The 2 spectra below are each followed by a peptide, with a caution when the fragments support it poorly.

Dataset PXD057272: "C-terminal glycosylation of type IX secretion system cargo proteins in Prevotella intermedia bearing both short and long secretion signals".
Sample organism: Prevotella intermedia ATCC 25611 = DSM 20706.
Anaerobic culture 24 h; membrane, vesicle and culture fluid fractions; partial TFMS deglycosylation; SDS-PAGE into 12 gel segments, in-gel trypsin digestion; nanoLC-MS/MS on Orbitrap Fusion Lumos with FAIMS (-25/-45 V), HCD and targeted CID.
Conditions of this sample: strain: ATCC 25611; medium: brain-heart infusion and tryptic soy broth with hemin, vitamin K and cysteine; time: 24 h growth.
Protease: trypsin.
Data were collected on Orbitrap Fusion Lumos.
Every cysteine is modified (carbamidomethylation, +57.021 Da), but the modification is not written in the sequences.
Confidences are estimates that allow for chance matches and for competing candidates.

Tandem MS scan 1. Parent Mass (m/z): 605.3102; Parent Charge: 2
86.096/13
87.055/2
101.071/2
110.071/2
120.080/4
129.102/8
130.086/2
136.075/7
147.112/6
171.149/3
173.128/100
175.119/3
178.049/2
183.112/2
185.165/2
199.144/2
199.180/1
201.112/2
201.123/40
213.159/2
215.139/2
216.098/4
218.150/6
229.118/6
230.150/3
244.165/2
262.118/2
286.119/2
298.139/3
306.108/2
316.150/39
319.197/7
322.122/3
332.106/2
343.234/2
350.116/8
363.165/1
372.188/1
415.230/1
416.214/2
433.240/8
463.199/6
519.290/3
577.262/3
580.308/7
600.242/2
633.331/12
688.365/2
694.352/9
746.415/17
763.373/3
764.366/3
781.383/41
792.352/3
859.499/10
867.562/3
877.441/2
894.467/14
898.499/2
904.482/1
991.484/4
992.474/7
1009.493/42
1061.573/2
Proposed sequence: SLDLSNFNTAK [toss-up, 50%] / SIDLSNFNTAK [toss-up, 50%]
Mass alone cannot separate the I and L versions.
Peaks accounted for, assuming the first: immonium L/I at 86.096; immonium N at 87.055; immonium F at 120.080; y1-H2O at 129.102; y1-NH3 at 130.086; y1 at 147.112; a2 at 173.128; b2-H2O at 183.112; b2 at 201.123; int(NT) at 216.098; y2 at 218.150; int(LD) at 229.118; int(NF) at 262.118; b3-H2O at 298.139; b3 at 316.150; y3 at 319.197; int(FNT) at 363.165; y4-H2O at 415.230; y4-NH3 at 416.214; y4 at 433.240; y5 at 580.308; y6 at 694.352; y7-H2O at 763.373; y7 at 781.383; y8-NH3 at 877.441; y8 at 894.467; y9-H2O at 991.484; b9 at 992.474; y9 at 1009.493

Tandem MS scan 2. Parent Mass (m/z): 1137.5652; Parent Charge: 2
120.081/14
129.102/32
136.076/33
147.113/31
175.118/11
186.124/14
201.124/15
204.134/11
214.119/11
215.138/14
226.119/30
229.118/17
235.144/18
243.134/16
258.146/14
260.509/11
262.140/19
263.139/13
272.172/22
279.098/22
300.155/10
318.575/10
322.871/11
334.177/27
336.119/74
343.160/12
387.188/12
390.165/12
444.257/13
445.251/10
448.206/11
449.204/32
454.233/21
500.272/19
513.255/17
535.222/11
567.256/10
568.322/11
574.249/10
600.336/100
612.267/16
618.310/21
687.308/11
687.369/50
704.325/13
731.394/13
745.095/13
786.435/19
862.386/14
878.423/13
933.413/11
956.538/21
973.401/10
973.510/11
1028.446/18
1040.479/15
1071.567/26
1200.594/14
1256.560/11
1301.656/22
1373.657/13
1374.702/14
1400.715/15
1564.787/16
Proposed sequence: DYGLYVYVTEDGLVSPQIDK [toss-up, 50%] / DYGLYVYVTEDGIVSPQIDK [toss-up, 50%]
Mass alone cannot separate the I and L versions.
Peaks accounted for, assuming the first: y1-H2O at 129.102; immonium Y at 136.076; y1 at 147.113; int(VT) at 201.124; int(PQ) at 226.119; int(ID) at 229.118; int(YV-CO) at 235.144; y2 at 262.140; int(YV) at 263.139; b2 at 279.098; int(YGL) at 334.177; b3 at 336.119; b4 at 449.204; int(PQID) at 454.233; y5 at 600.336; b5 at 612.267; y6 at 687.369; y7 at 786.435; y9 at 956.538; y10 at 1071.567; y12 at 1301.656; y13 at 1400.715